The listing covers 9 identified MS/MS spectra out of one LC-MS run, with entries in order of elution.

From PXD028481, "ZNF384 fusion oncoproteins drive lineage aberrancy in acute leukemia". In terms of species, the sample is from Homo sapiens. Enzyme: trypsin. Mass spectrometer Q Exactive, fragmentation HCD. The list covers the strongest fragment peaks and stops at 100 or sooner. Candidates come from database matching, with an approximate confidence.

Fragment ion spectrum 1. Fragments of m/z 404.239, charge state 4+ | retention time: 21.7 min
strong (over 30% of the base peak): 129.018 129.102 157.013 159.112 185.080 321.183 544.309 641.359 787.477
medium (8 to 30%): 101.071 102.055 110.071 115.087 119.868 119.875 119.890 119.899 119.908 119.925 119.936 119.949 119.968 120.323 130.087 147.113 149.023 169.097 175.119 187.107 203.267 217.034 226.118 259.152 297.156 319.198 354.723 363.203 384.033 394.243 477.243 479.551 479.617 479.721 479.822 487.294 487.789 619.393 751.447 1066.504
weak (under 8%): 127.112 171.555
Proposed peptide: SVKKPAPPPAPPQATK
Probability: 90%
Formula: C74H124N20O20; Share of listed intensity explained: 40%
Fragment annotation: 101.07 immonium Q | 129.10 y1-18 | 130.09 y1-17 | 147.11 y1 | 159.11 a2 | 169.10 b2-18 | 187.11 b2 | 297.16 internal-PQA | 319.20 y3 | 321.18 y6^2 | 354.72 b7^2 | 363.20 internal-PAPP | 394.24 b8-18^2 | 487.29 b10^2 | 544.31 y5 | 641.36 y6 | 787.48 b8-18

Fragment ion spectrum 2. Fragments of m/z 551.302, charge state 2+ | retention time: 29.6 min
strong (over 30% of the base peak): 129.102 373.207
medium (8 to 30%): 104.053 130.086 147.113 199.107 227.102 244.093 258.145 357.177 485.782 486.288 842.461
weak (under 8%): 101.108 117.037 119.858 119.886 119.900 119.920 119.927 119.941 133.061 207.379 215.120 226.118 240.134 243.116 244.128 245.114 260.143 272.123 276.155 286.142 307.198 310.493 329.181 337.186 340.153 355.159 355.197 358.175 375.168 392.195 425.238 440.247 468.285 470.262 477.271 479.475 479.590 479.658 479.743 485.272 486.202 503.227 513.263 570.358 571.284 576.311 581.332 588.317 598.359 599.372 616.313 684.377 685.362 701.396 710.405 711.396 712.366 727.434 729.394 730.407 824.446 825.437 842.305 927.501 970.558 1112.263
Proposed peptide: MKDQLLPEK
Probability: 99%
Formula: C48H84N12O15S; Share of listed intensity explained: 85%
Fragment annotation: 101.11 immonium K | 104.05 immonium M | 129.10 y1-18 | 130.09 y1-17 | 147.11 y1 | 199.11 internal-PE-28 | 227.10 internal-PE | 243.12 b2-17 | 244.09 internal-DQ | 244.13 internal-KD | 258.15 y2-18 | 260.14 b2 | 276.16 y2 | 355.20 y3-18 | 357.18 internal-DQL | 373.21 y3 | 375.17 b3 | 468.29 y4-18 | 470.26 internal-DQLL | 477.27 y8-17^2 | 485.27 internal-KDQL | 485.78 y8^2 | 486.20 b4-17 | 486.29 y4 | 503.23 b4 | 588.32 a5 | 599.37 y5 | 616.31 b5 | 701.40 a6 | 710.41 y6-17 | 712.37 b6-17 | 727.43 y6 | 729.39 b6 | 824.45 y7-18 | 825.44 y7-17 | 842.46 y7 | 970.56 y8

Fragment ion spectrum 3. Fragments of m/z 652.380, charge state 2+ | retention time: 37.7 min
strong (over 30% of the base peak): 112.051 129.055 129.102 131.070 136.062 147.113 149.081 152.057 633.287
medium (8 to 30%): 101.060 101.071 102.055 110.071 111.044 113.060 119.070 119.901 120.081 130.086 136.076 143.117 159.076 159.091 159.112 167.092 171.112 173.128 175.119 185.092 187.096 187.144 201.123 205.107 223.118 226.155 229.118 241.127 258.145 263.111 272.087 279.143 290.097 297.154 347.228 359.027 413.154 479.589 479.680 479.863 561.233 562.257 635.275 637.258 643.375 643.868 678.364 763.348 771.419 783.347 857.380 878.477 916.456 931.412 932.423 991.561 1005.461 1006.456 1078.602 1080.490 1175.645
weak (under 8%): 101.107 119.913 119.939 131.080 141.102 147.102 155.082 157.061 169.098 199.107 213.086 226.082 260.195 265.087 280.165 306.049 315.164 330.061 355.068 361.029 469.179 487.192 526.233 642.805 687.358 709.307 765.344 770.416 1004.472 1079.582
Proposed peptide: KPSISITTESLK
Probability: 90%
Formula: C57H102N14O20; Share of listed intensity explained: 21%
Fragment annotation: 101.11 a1 | 102.06 immonium E | 129.10 y1-18 | 130.09 y1-17 | 147.11 y1 | 226.16 b2 | 260.20 y2 | 347.23 y3 | 643.38 precursor-18^2 | 643.87 precursor-17^2 | 678.36 y6 | 878.48 y8 | 991.56 y9 | 1078.60 y10 | 1175.65 y11

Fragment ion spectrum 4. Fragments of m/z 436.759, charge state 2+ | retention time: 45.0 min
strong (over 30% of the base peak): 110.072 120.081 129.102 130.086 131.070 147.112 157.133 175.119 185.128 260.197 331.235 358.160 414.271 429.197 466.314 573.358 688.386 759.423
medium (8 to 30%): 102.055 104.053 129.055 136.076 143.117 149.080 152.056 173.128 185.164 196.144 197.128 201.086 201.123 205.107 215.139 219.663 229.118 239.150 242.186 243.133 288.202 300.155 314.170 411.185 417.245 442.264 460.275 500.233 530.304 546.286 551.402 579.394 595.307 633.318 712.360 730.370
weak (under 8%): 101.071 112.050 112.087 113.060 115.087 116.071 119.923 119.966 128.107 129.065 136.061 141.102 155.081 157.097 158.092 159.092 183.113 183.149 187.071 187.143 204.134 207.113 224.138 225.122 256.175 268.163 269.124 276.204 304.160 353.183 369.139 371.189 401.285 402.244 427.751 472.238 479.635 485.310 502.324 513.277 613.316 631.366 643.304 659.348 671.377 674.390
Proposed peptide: LADLEALK
Probability: 95%
Formula: C39H69N9O13; Share of listed intensity explained: 46%
Fragment annotation: 102.06 immonium E | 129.10 y1-18 | 130.09 y1-17 | 147.11 y1 | 157.13 a2 | 185.13 b2 | 242.19 y2-18 | 260.20 y2 | 300.16 b3 | 314.17 internal-LEA | 331.24 y3 | 358.16 internal-DLE | 427.75 precursor-18^2 | 429.20 internal-ADLE | 442.26 y4-18 | 460.28 y4 | 573.36 y5 | 595.31 b6-18 | 613.32 b6 | 688.39 y6 | 759.42 y7

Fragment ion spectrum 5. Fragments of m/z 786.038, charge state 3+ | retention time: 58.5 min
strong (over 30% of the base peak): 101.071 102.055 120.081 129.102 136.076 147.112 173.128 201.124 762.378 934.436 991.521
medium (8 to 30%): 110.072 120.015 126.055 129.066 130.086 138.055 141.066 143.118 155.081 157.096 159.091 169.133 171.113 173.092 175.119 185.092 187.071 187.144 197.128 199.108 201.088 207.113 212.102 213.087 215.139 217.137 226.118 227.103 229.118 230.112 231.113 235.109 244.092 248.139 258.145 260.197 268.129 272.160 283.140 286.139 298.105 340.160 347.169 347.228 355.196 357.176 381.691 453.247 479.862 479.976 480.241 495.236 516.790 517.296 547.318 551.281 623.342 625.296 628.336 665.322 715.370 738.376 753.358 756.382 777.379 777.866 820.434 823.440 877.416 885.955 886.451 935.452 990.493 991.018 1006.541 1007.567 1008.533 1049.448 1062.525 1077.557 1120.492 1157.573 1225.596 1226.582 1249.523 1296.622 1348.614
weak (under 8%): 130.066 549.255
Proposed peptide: GATGATTTIYAVEADGDPNAGFEK
Probability: 99%
Formula: C101H154N26O39; Share of listed intensity explained: 42%
Fragment annotation: 101.07 a2 | 102.06 immonium E | 120.08 immonium F | 129.07 b2 | 129.10 y1-18 | 130.07 y2-17^2 | 130.09 y1-17 | 136.08 immonium Y | 147.11 y1 | 212.10 b3-18 | 230.11 b3 | 244.09 internal-ADG | 258.15 y2-18 | 283.14 internal-PNA | 340.16 b5-18 | 381.69 y7^2 | 480.24 y4 | 551.28 y5 | 665.32 y6 | 756.38 b9-18 | 762.38 y7 | 877.42 y8 | 934.44 y9 | 990.49 b11-18 | 1049.45 y10 | 1120.49 y11 | 1249.52 y12 | 1348.61 y13

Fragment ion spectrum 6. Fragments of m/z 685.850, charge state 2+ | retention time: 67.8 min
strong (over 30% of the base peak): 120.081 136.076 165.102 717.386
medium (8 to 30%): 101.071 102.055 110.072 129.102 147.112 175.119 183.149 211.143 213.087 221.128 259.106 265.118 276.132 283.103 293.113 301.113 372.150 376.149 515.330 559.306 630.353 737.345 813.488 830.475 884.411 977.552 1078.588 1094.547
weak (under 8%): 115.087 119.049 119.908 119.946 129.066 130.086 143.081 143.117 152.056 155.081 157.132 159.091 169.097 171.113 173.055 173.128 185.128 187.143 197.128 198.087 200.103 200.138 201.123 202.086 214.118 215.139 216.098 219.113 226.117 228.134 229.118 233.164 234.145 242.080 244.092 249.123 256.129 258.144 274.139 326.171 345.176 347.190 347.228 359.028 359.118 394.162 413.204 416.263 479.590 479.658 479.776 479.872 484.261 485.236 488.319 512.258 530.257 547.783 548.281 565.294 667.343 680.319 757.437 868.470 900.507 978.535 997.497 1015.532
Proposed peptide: YETFISDVLQR
Probability: 99%
Formula: C62H95N15O20; Share of listed intensity explained: 39%
Fragment annotation: 101.07 immonium Q | 102.06 immonium E | 120.08 immonium F | 136.08 immonium Y | 175.12 y1 | 265.12 a2 | 293.11 b2 | 376.15 b3-18 | 394.16 b3 | 416.26 y3 | 515.33 y4 | 630.35 y5 | 717.39 y6 | 830.48 y7 | 977.55 y8 | 1078.59 y9

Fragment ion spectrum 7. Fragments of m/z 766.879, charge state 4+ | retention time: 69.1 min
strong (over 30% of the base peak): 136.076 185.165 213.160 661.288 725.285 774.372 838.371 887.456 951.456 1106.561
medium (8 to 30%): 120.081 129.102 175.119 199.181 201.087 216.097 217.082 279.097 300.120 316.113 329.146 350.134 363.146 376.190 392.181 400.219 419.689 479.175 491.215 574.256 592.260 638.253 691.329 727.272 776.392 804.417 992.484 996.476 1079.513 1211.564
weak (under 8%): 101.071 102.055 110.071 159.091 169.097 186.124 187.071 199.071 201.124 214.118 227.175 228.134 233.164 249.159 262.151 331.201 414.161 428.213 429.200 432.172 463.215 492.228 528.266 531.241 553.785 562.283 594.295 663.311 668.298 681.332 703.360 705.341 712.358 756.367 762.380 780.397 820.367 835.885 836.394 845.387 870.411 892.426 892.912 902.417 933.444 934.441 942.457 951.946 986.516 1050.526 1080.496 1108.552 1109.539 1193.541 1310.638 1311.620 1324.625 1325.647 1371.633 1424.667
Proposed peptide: VLYDAEISQIHQSVTDTNVILSM(ox)DNSR
Probability: 99%
Formula: C129H210N36O48S; Share of listed intensity explained: 70%
Fragment annotation: 101.07 immonium Q | 102.06 immonium E | 110.07 immonium H | 136.08 immonium Y | 175.12 y1 | 185.17 a2 | 186.12 internal-NV-28 | 187.07 internal-DA | 199.07 internal-TD-18 | 199.18 internal-IL-28 | 201.09 internal-AE | 201.12 internal-IS | 213.16 b2 | 214.12 internal-NV | 216.10 internal-SQ | 217.08 internal-TD | 227.18 internal-IL | 262.15 y2 | 279.10 internal-YD | 316.11 internal-DAE | 350.13 internal-YDA | 363.15 y6^2 | 376.19 y3 | 392.18 internal-LYD | 419.69 y7^2 | 429.20 internal-DAEI | 432.17 internal-TDTN | 463.22 internal-LYDA | 479.18 internal-YDAE | 491.22 y4 | 562.28 b5 | 574.26 y5-64 | 638.25 y5 | 661.29 y6-64 | 691.33 b6 | 725.29 y6 | 762.38 precursor-18^4 | 774.37 y7-64 | 804.42 b7 | 820.37 y7-18 | 838.37 y7 | 887.46 y8-64 | 933.44 y8-18 | 934.44 y8-18 13C | 942.46 b17-17^2 | 951.46 y8 | 1050.53 y9

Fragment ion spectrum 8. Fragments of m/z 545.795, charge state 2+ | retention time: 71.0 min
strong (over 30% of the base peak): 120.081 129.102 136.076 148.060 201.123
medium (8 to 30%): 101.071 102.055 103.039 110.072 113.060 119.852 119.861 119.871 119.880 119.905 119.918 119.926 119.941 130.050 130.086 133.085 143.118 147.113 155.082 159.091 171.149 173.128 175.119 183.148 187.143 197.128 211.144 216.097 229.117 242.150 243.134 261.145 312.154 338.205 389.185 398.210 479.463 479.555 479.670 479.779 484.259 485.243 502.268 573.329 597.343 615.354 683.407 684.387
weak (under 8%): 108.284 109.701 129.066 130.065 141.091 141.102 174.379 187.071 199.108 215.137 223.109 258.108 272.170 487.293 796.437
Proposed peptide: QLLM(ox)LQSLE
Probability: 99%
Formula: C47H83N11O16S; Share of listed intensity explained: 25%
Fragment annotation: 101.07 a1 | 102.06 immonium E | 130.05 y1-18 | 148.06 y1 | 242.15 b2 | 243.13 y2-18 | 261.15 y2 | 338.21 b3-17 | 389.19 internal-M(ox)LQ | 484.26 b4-18 | 485.24 b4-17 | 487.29 internal-LLM(ox)L | 502.27 b4 | 597.34 b5-18 | 615.35 b5

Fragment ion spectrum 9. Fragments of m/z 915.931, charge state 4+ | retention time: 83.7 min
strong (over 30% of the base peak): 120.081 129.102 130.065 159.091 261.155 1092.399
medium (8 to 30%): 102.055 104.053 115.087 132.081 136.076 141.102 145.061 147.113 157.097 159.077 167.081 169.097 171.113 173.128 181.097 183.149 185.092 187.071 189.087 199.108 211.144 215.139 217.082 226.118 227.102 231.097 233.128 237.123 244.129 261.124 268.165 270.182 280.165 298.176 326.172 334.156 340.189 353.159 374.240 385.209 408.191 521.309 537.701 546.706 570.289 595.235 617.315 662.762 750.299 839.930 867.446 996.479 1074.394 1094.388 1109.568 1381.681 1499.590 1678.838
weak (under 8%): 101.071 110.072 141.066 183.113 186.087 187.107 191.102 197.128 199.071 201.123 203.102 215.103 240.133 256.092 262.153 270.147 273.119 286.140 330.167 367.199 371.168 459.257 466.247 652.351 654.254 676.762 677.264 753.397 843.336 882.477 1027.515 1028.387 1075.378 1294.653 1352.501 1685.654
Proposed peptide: M(ox)EESHFNSNPYFWPSIPTVSGQIENTMFINK
Probability: 90%
Formula: C165H238N40O51S2; Share of listed intensity explained: 55%
Fragment annotation: 101.07 immonium Q | 102.06 immonium E | 104.05 immonium M | 110.07 immonium H | 120.08 immonium F | 129.10 y1-18 | 136.08 immonium Y | 147.11 y1 | 159.09 immonium W | 244.13 y2-17 | 261.16 y2 | 273.12 internal-SGQ | 280.17 internal-PSI-18 | 298.18 internal-PSI | 353.16 internal-WPS-18 | 371.17 internal-WPS | 374.24 y3 | 385.21 internal-PTVS | 408.19 internal-PYF | 521.31 y4 | 537.70 b9-18^2 | 546.71 b9^2 | 570.29 internal-PTVSGQ | 595.24 b10^2 | 652.35 y5 | 676.76 b11^2 | 677.26 b11^2 13C | 750.30 b12^2 | 753.40 y6 | 839.93 y15^2 | 843.34 b13^2 | 867.45 y7 | 996.48 y8 | 1074.39 b9-18 | 1075.38 b9-17 | 1092.40 b9 | 1109.57 y9 | 1294.65 y11 | 1352.50 b11 | 1381.68 y12 | 1499.59 b12 | 1678.84 y15 | 1685.65 b13